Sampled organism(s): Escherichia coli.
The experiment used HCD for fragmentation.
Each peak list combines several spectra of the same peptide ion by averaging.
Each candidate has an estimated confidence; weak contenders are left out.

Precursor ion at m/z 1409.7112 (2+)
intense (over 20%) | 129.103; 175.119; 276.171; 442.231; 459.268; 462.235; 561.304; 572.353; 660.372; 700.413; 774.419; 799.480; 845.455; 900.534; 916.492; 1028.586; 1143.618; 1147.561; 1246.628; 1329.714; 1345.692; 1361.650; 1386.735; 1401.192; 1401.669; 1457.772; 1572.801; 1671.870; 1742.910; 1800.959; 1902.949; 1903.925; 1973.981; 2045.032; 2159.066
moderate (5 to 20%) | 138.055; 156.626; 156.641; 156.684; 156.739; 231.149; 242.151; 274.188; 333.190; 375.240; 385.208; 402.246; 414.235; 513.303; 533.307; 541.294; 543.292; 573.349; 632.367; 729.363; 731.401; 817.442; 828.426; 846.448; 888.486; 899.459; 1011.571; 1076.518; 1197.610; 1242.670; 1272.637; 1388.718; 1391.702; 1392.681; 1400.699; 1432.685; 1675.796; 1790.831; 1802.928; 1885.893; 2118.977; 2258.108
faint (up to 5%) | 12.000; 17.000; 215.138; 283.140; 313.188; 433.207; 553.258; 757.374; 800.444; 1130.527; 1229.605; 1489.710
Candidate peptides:
1) FKGEVVNAAC[+57.0215]AVDAGSVDQTVQLGQVR, probability 0.98
Formula: C119H196N36O41S
Calculated monoisotopic mass: 2817.4079 Da
Matched intensity: 84%
Order not fixed by the main ion series: F1-K2
Peak identities:
- 175.119: y1
- 242.151: int. QL
- 274.188: y2
- 276.171: b2
- 313.188: int. VVN
- 333.190: b3
- 385.208: int. GEVV
- 402.246: y3
- 414.235: int. KGEV
- 442.231: int. EVVN
- 459.268: y4
- 462.235: b4
- 533.307: a5
- 543.292: b5-H2O
- 561.304: b5
- 572.353: y5
- 573.349: y5 isotope
- 660.372: b6
- 700.413: y6
- 774.419: b7
- 799.480: y7
- 828.426: b8-NH3
- 845.455: b8
- 846.448: b8 isotope
- 888.486: a9
- 899.459: b9-NH3
- 900.534: y8
- 916.492: b9
- 1011.571: y9-NH3
- 1028.586: y9
- 1076.518: b10
- 1130.527: b11-NH3
- 1143.618: y10
- 1147.561: b11
- 1229.605: b12-NH3
- 1242.670: y11
- 1246.628: b12
- 1329.714: y12
- 1361.650: b13
- 1386.735: y13
- 1400.699: precursor-H2O++
- 1401.192: precursor-NH3++
- 1432.685: b14
- 1457.772: y14
- 1489.710: b15
- 1572.801: y15
- 1671.870: y16
- 1675.796: b17
- 1742.910: y17
- 1790.831: b18
- 1885.893: y18-NH3
- 1902.949: y18
- 1903.925: y18 isotope
- 1973.981: y19
- 2045.032: y20
- 2159.066: y21
- 2258.108: y22